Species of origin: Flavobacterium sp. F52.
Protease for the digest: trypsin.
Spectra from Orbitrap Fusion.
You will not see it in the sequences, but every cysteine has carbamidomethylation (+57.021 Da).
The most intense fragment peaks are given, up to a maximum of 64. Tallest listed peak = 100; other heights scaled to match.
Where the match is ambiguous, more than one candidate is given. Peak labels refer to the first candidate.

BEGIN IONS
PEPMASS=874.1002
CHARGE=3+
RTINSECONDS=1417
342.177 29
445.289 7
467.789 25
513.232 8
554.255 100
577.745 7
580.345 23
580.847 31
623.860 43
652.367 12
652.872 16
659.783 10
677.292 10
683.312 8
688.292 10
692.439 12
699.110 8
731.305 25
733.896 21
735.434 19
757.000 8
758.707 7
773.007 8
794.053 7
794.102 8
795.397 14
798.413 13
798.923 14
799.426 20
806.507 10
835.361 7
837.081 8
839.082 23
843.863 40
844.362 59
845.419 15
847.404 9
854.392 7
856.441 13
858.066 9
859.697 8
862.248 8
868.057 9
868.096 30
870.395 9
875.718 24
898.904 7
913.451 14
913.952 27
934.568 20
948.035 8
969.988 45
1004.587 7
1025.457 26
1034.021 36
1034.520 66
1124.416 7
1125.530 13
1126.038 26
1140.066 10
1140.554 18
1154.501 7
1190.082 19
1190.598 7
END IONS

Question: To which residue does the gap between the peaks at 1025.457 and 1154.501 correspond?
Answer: Peak-to-peak difference 129.044; matches glutamate (E), residue mass 129.043.

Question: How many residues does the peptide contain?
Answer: It contains 23 residues.

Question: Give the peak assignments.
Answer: y3 (342.18); b8^2 (467.79); y9^2 (513.23); y5 (554.26); y10^2 (577.75); b10^2 (580.35); b10^2 isotope (580.85); b11^2 (623.86); b12^2 (652.37); b12^2 isotope (652.87); y13^2 (731.31); b13^2 (733.90); y7 (795.40); b14^2 (798.41); b7 (806.51); y15-NH3^2 (835.36); y15^2 (843.86); y15^2 isotope (844.36); precursor-H2O^3 (868.10); y16-H2O^2 (898.90); b16^2 (913.45); b16^2 isotope (913.95); b8 (934.57); b17^2 (969.99); y9 (1025.46); b18^2 (1034.02); b18^2 isotope (1034.52); y20^2 (1125.53); y20^2 isotope (1126.04); b20^2 (1140.07); y10 (1154.50)

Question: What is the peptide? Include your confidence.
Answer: IEKPKPIQPQSGYEDDIQPDVHS 99%

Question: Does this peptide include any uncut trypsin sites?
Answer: Zero.

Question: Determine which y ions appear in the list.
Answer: y3, y5, y7, y9, y10, y13, y15 and y20.

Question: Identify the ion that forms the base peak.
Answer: The peak at m/z 554.255 belongs to y5, i.e. the last 5 residues (PDVHS), charge 1+.